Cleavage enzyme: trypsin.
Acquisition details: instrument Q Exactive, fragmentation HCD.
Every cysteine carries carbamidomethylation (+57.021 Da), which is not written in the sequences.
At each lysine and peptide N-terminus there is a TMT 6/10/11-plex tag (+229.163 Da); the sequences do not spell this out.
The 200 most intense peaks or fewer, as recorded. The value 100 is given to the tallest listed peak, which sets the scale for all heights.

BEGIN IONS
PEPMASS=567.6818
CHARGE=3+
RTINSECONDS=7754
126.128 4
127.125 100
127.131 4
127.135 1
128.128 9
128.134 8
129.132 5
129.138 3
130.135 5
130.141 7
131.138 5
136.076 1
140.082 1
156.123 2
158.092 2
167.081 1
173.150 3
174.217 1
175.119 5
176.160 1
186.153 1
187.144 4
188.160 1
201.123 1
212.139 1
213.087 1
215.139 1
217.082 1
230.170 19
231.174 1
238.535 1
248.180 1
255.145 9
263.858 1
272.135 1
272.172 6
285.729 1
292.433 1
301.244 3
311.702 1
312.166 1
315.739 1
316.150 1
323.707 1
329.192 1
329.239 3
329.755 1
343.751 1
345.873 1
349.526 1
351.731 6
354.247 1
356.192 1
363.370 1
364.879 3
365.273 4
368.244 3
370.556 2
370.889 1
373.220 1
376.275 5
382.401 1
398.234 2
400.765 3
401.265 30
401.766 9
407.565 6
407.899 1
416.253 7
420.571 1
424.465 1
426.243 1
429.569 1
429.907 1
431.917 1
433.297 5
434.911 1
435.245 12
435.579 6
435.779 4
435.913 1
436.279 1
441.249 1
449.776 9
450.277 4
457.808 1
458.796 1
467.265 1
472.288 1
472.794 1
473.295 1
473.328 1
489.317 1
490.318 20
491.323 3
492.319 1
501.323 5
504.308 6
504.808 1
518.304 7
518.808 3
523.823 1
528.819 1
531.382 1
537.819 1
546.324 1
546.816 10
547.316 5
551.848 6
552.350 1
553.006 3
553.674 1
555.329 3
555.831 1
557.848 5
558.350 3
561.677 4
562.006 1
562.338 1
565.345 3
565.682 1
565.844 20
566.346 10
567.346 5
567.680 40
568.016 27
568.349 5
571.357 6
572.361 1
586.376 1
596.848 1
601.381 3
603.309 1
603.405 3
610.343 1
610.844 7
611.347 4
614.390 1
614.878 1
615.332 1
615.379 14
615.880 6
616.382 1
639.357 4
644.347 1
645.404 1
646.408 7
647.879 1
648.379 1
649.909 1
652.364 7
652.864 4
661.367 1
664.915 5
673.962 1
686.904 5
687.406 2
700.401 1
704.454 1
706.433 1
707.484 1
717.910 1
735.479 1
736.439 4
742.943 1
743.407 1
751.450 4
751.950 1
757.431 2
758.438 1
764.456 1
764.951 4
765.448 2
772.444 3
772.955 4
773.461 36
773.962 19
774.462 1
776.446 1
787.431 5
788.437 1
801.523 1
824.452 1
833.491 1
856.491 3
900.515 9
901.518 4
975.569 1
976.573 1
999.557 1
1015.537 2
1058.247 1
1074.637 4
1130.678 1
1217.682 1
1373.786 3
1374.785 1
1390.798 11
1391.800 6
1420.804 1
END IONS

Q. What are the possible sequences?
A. VKDISEVVTPR (99%)

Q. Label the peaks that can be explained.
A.
126.13	tag reporter
127.13	tag reporter
127.13	tag reporter
127.14	tag reporter
128.13	tag reporter
128.13	tag reporter
129.13	tag reporter
129.14	tag reporter
130.14	tag reporter
130.14	tag reporter
131.14	tag reporter
158.09	y1-NH3
175.12	y1
230.17	cleaved tag
231.17	cleaved tag 13C
255.15	y2-NH3
272.17	y2
301.24	a1
316.15	internal DIS
329.24	b1
343.75	b2^2
356.19	y3-NH3
373.22	y3
401.27	b3^2
401.77	b3^2 13C
457.81	b4^2
472.29	y4
492.32	b5-H2O^2
501.32	b5^2
561.68	precursor-H2O^3
565.84	b6^2
566.35	b6^2 13C
567.68	precursor^3
568.02	precursor^3 13C
568.35	precursor^3 13C2
571.36	y5
572.36	y5 13C
586.38	internal KDI
615.38	b7^2
615.88	b7^2 13C
616.38	b7^2 13C2
664.92	b8^2
686.90	y10^2
687.41	y10^2 13C
700.40	y6
706.43	b9-H2O^2
787.43	y7
788.44	y7 13C
801.52	b3
900.52	y8
901.52	y8 13C
1015.54	y9
1130.68	b6

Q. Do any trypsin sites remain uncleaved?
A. Number missed: 1, directly after K2.

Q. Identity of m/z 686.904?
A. Assignment for m/z 686.904: y10^2, i.e. the last 10 residues (KDISEVVTPR), charge 2+.

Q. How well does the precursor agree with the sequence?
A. Calc. m/z 567.6819, error -0.1 ppm.